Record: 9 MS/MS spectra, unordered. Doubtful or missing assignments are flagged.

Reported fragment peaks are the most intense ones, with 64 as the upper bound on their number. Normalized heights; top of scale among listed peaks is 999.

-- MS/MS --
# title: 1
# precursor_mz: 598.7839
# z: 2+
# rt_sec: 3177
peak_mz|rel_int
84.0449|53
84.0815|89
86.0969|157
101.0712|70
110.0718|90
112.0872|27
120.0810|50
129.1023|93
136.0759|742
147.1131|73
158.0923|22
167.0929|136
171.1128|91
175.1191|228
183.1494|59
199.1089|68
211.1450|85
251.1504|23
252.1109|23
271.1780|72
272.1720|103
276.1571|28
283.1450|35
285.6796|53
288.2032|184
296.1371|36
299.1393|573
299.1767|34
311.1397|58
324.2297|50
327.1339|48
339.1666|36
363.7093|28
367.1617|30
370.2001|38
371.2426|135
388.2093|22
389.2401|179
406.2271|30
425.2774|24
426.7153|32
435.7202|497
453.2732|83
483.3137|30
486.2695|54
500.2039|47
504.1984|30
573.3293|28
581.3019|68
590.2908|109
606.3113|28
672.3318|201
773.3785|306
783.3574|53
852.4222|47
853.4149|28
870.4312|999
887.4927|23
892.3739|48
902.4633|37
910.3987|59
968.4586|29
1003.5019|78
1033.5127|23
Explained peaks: [(175.1191, "y(1) +R"), (272.1720, "y(2) +P"), (371.2426, "y(3) +V"), (486.2695, "y(4) +D"), (672.3318, "y(5) +E[Carbamidomethyl]"), (773.3785, "y(6) +T"), (870.4312, "y(7) +P"), (435.7202, "y(7)^2+"), (327.1339, "b(2) +YY"), (158.0923, "y(1)-NH3"), (852.4222, "y(7)-H2O"), (426.7153, "y(7)-H2O^2+"), (299.1393, "a(2)"), (171.1128, "internal PT-CO"), (199.1089, "internal PT"), (112.0872, "imm. R-NH3"), (136.0759, "imm. Y")]
Suggested sequence: YYPTE[Carbamidomethyl]DVPR
Conf.: 75%

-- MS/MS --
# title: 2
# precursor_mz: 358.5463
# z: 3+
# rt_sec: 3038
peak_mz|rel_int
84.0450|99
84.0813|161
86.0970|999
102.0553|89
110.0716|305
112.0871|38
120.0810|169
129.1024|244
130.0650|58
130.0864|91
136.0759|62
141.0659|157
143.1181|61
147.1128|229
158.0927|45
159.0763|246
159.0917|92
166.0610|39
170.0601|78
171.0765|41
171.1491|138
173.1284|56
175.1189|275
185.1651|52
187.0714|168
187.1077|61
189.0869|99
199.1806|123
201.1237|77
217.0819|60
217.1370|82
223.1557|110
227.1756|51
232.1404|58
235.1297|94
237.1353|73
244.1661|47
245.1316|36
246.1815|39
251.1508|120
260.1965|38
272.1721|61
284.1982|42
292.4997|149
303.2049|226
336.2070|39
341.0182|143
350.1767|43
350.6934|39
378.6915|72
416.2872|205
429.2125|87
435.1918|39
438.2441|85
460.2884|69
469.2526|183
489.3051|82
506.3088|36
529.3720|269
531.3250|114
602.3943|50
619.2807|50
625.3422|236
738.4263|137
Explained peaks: [(175.1189, "y(1) +R"), (232.1404, "y(2) +G"), (469.2526, "y(5) +GT[Dehydrated]P"), (235.1297, "y(5)^2+"), (625.3422, "y(7) +GV"), (738.4263, "y(8) +L"), (438.2441, "y(9)^2+ +H"), (292.4997, "y(9)^3+"), (336.2070, "b(3) +VVH"), (506.3088, "b(5) +LG"), (158.0927, "y(1)-NH3"), (171.1491, "a(2)"), (86.0970, "imm. L/I"), (110.0716, "imm. H"), (112.0871, "imm. R-NH3")]
Suggested sequence: VVHLGVGT[Dehydrated]PGR
Conf.: 85%

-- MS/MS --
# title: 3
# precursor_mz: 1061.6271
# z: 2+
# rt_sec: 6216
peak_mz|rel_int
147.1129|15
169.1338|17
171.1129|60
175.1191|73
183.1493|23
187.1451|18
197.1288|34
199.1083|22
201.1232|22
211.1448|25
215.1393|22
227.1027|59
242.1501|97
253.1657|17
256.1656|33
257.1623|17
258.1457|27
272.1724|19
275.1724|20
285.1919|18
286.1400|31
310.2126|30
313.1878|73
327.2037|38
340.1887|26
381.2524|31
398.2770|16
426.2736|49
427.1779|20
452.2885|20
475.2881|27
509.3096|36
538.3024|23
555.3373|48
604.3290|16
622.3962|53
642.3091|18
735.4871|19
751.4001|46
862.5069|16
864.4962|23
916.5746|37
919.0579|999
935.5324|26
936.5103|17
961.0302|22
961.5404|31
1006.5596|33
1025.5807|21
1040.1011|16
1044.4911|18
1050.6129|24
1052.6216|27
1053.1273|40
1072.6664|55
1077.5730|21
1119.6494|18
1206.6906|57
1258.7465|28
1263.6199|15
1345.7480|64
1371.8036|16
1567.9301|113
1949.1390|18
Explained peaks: [(175.1191, "y(1) +R"), (916.5746, "y(8)"), (1072.6664, "y(10) +GV"), (1371.8036, "y(13) +LGE"), (1567.9301, "y(15) +PV"), (862.5069, "y(16)^2+ +R"), (919.0579, "y(17)^2+ +L"), (171.1129, "b(1) +[Carbamidomethyl]-I"), (286.1400, "b(2) +D"), (1050.6129, "b(9)"), (1206.6906, "b(11) +GV"), (538.3024, "b(4)-NH3"), (258.1457, "a(2)"), (1052.6216, "precursor-H2O^2+"), (1053.1273, "precursor-NH3^2+"), (169.1338, "internal PV-CO"), (183.1493, "internal PI-CO"), (197.1288, "internal PV"), (211.1448, "internal PI"), (310.2126, "internal PVL")]
Suggested sequence: [Carbamidomethyl]-IDLRPVLGEGVPILASFLR
Conf.: 35%

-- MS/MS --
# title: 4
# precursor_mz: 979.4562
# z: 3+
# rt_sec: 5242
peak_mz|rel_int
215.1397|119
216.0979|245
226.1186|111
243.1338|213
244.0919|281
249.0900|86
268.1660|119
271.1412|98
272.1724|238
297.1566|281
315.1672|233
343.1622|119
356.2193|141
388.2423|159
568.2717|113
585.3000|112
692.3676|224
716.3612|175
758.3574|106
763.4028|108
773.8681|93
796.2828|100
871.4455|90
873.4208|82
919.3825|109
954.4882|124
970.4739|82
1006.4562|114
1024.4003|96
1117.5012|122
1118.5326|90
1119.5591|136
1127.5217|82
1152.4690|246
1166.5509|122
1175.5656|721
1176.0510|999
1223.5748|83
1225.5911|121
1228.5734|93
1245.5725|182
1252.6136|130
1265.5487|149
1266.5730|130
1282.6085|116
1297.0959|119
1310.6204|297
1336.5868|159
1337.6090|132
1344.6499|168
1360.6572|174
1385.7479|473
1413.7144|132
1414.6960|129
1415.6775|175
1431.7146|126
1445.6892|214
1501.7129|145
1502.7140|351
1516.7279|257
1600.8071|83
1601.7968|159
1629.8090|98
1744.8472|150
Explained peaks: [(758.3574, "y(6)"), (871.4455, "y(7) +L"), (1117.5012, "y(9) +DM"), (1245.5725, "y(10) +Q"), (1344.6499, "y(11) +V"), (1445.6892, "y(12) +T"), (1516.7279, "y(13) +A"), (1629.8090, "y(14) +I"), (1744.8472, "y(15) +D"), (1223.5748, "y(21)^2+"), (1297.0959, "y(22)^2+ +F"), (244.0919, "b(3) +ADG"), (343.1622, "b(4) +V"), (1337.6090, "y(23)-H2O^2+"), (216.0979, "a(3)"), (315.1672, "a(4)")]
Suggested sequence: ADGVFEEDSQIDIATVQDMLSSHHYK with an M+1 precursor
Conf.: 90%

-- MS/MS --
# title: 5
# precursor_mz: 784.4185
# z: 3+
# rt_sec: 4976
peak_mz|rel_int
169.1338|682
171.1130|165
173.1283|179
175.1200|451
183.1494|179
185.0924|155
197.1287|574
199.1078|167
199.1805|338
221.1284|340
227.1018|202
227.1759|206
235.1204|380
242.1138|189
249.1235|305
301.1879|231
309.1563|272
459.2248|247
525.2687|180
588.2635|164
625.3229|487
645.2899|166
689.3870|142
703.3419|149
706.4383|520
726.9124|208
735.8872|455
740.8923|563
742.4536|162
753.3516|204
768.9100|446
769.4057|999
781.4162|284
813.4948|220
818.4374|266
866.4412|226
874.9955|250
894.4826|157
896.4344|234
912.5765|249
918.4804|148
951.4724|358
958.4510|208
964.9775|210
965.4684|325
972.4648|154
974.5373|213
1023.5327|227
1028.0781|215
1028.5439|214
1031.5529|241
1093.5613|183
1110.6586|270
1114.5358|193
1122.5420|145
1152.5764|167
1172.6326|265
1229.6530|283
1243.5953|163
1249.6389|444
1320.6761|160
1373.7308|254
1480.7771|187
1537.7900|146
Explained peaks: [(175.1200, "y(1) +R"), (689.3870, "y(5)"), (818.4374, "y(6) +E"), (1031.5529, "y(8) +NV"), (1229.6530, "y(10) +PT"), (1537.7900, "y(13) +PPN"), (769.4057, "y(13)^2+"), (964.9775, "y(16)^2+ +FDE"), (227.1759, "b(2) +IL"), (1320.6761, "b(12)"), (199.1805, "a(2)")]
Suggested sequence: ILPVFDEPPNPTNVEE[Carbamidomethyl]SLKR
Conf.: 25%
Not ruled out: ILPVFDEPPNPTNVEESLK[Carbamidomethyl]R (15%)

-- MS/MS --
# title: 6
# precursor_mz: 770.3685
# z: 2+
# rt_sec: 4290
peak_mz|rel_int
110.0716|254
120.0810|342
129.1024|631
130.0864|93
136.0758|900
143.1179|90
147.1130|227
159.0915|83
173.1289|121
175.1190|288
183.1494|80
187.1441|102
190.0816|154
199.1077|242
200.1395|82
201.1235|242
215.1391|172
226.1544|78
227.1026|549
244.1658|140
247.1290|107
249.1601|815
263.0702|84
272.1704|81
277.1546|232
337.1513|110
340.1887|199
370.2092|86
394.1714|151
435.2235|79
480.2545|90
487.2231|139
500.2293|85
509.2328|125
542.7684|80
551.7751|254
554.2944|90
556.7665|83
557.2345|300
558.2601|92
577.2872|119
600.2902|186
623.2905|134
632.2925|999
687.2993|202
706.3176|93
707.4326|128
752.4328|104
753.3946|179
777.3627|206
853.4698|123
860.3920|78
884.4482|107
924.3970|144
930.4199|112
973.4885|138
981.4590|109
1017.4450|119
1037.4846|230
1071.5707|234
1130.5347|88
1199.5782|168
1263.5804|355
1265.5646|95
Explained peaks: [(247.1290, "y(2) +LD"), (577.2872, "y(5) +KDS"), (777.3627, "y(7) +AE"), (924.3970, "y(8) +M[Oxidation]"), (1037.4846, "y(9) +L"), (1263.5804, "y(11) +PE"), (632.2925, "y(11)^2+"), (277.1546, "b(2) +YL"), (973.4885, "y(9)-CH4SO"), (1199.5782, "y(11)-CH4SO"), (600.2902, "y(11)-CH4SO^2+"), (623.2905, "y(11)-H2O^2+"), (249.1601, "a(2)"), (340.1887, "internal LPE"), (487.2231, "internal PELM[Oxidation]"), (558.2601, "internal PELM[Oxidation]A"), (687.2993, "internal PELM[Oxidation]AE"), (136.0758, "imm. Y")]
Suggested sequence: YLPELM[Oxidation]AEKDSLD
Conf.: 99%

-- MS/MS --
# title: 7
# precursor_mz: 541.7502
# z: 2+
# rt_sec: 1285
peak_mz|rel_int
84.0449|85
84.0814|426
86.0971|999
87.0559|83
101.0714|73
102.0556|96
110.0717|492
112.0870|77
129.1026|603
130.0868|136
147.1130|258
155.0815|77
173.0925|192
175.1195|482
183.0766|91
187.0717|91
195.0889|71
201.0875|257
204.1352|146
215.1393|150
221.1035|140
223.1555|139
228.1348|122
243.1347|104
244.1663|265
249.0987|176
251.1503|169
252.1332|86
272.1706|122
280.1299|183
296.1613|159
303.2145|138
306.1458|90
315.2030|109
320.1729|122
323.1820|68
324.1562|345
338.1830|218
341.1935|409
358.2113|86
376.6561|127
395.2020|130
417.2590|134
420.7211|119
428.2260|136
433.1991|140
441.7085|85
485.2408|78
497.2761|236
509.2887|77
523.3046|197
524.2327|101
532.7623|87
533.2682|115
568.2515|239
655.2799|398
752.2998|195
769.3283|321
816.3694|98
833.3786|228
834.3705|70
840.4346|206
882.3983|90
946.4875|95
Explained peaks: [(175.1195, "y(1) +R"), (303.2145, "y(2) +K"), (417.2590, "y(3) +N"), (568.2515, "y(4) +C[Trioxidation]"), (655.2799, "y(5) +S"), (769.3283, "y(6) +N"), (441.7085, "y(7)^2+ +L"), (201.0875, "b(2) +EA"), (752.2998, "y(6)-NH3"), (376.6561, "y(6)-NH3^2+"), (433.1991, "y(7)-NH3^2+"), (183.0766, "b(2)-H2O"), (296.1613, "b(3)-H2O"), (102.0556, "a(1)"), (173.0925, "a(2)"), (84.0449, "imm. E-H2O"), (84.0814, "imm. K-NH3"), (86.0971, "imm. L/I"), (87.0559, "imm. N"), (112.0870, "imm. R-NH3")]
Suggested sequence: EALNSC[Trioxidation]NKR
Conf.: 90%

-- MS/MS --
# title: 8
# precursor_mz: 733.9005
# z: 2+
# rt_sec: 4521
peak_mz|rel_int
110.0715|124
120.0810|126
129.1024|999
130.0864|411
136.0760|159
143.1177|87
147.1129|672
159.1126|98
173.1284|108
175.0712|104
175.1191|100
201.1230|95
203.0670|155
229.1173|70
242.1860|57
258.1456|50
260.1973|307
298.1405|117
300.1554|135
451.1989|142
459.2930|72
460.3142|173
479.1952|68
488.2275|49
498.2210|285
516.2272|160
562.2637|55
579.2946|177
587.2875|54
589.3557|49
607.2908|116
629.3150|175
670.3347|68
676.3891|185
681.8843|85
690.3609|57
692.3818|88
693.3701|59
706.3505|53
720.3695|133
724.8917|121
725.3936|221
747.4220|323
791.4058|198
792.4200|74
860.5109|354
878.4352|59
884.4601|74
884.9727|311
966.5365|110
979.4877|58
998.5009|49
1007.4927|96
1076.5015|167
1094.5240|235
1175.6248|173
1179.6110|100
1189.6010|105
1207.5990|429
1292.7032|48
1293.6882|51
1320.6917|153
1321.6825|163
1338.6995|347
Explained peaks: [(147.1129, "y(1) +K"), (260.1973, "y(2) +I"), (460.3142, "y(4) +SL"), (589.3557, "y(5) +E"), (676.3891, "y(6) +S"), (747.4220, "y(7) +A"), (860.5109, "y(8) +L"), (1175.6248, "y(11) +D[Dehydrated]AF"), (1338.6995, "y(12) +Y"), (607.2908, "b(5)"), (720.3695, "b(6) +L"), (791.4058, "b(7) +A"), (878.4352, "b(8) +S"), (1007.4927, "b(9) +E"), (1094.5240, "b(10) +S"), (1207.5990, "b(11) +L"), (1320.6917, "b(12) +I"), (129.1024, "y(1)-H2O"), (130.0864, "y(1)-NH3"), (242.1860, "y(2)-H2O"), (1321.6825, "y(12)-NH3"), (1076.5015, "b(10)-H2O"), (1189.6010, "b(11)-H2O"), (579.2946, "a(5)"), (692.3818, "a(6)"), (979.4877, "a(9)"), (1179.6110, "a(11)"), (724.8917, "precursor-H2O^2+"), (725.3936, "precursor-NH3^2+"), (173.1284, "internal SL-CO"), (201.1230, "internal SL"), (479.1952, "internal YD[Dehydrated]AF"), (120.0810, "imm. F"), (136.0760, "imm. Y")]
Suggested sequence: KYD[Dehydrated]AFLASESLIK
Conf.: 85%

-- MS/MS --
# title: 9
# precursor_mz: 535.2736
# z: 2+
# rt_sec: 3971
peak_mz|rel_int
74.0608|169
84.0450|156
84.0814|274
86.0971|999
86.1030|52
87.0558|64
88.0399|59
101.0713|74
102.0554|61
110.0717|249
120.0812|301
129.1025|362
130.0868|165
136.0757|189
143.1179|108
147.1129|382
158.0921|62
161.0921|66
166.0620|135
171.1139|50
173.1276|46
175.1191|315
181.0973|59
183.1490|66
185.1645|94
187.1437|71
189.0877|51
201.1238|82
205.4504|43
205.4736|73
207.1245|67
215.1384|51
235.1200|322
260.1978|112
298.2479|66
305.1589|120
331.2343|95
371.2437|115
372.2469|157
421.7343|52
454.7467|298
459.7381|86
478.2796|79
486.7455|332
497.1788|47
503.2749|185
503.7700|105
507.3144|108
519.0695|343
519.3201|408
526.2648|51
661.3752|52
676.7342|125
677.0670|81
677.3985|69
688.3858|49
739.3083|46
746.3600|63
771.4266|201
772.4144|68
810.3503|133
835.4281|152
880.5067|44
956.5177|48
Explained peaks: [(147.1129, "y(1) +K"), (260.1978, "y(2) +L"), (331.2343, "y(3) +A"), (688.3858, "y(6) +DIE"), (835.4281, "y(7) +M[Oxidation]"), (486.7455, "y(8)^2+ +H"), (235.1200, "b(2) +PH"), (497.1788, "b(4) +M[Oxidation]D"), (739.3083, "b(6) +IE"), (810.3503, "b(7) +A"), (129.1025, "y(1)-H2O"), (130.0868, "y(1)-NH3"), (771.4266, "y(7)-CH4SO"), (454.7467, "y(8)-CH4SO^2+"), (207.1245, "a(2)"), (503.2749, "precursor-CH4SO^2+"), (526.2648, "precursor-H2O^2+"), (84.0450, "imm. E-H2O"), (84.0814, "imm. K-NH3"), (86.0971, "imm. L/I"), (88.0399, "imm. D"), (102.0554, "imm. E"), (110.0717, "imm. H")]
Suggested sequence: PHM[Oxidation]DIEALK
Conf.: 99%

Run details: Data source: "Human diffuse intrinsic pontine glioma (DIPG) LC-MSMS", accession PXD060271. organism=Homo sapiens. Proteins were digested with trypsin. Fragmentation: HCD; instrument: Q Exactive HF.